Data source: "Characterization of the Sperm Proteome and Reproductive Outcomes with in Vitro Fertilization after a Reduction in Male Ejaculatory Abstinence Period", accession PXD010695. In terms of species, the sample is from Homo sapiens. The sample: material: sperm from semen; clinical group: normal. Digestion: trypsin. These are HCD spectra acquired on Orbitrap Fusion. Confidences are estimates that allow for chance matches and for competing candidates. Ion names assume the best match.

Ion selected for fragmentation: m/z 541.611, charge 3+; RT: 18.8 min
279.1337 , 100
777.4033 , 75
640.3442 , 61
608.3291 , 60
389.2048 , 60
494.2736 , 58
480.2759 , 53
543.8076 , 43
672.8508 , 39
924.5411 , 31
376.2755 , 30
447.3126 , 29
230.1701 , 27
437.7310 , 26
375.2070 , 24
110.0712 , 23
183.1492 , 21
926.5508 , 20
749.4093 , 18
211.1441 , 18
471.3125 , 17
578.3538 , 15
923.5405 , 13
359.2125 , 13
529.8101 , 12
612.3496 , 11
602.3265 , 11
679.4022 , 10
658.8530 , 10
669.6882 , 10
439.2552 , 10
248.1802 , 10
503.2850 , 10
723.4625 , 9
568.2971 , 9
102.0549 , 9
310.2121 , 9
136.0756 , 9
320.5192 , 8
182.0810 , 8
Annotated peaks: 102.0549 = immonium E; 110.0712 = immonium H; 136.0756 = immonium Y; 182.0810 = y(1); 183.1492 = internal PI-CO; 211.1441 = internal PI; 230.1701 = whole tag; 279.1337 = y(2); 310.2121 = internal PIV; 389.2048 = b(4)++; 437.7310 = b(5)++; 439.2552 = internal PIVE; 494.2736 = b(6)++; 503.2850 = b(2); 543.8076 = b(7)++; 568.2971 = internal PIVEE; 608.3291 = b(8)++; 612.3496 = a(3); 640.3442 = b(3); 672.8508 = b(9)++; 749.4093 = a(4); 777.4033 = b(4)
Candidates, best first:
  [+229.1629]-LC[+57.0215]HHPIVEEPY (prob. 99%)
Molecular formula: C71[13C]4H112N17[15N]O20S
Share of listed intensity explained: 68%
Protein match: Nucleoside diphosphate kinase homolog 5 (NME5, P56597)